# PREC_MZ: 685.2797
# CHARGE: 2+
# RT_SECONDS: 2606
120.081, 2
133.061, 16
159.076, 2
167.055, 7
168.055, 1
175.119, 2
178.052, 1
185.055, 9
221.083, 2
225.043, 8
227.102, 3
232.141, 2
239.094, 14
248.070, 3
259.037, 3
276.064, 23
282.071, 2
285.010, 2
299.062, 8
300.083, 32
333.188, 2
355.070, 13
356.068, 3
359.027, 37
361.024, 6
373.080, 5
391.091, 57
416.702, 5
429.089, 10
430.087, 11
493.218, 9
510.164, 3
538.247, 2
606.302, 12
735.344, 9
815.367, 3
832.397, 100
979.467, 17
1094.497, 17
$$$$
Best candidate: DC[+57.0215]DFPELC[+57.0215]TGR, probability 0.99
Chemical formula: C55H84N16O21S2
Precursor error: +0.7 ppm
Intensity explained: 59%
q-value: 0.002
Peptide ends: one end was not made by the enzyme
Order taken from the database: D1-C2
Peak labels: y7 832.397, b3 391.091, b2 276.064, y8 979.467, y9 1094.497, y5 606.302, y6 735.344, y4 493.218, y7 2+ 416.702, b3-H2O 373.080, a2 248.070, y7-NH3 815.367, int PE 227.102, imm(F) 120.081, y3 333.188, y2 232.141, y1 175.119, int TG 159.076

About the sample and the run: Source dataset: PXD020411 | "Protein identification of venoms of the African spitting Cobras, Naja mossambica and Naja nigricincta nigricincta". The study's record names Naja mossambica and Naja nigricincta nigricincta. Cleaved with trypsin.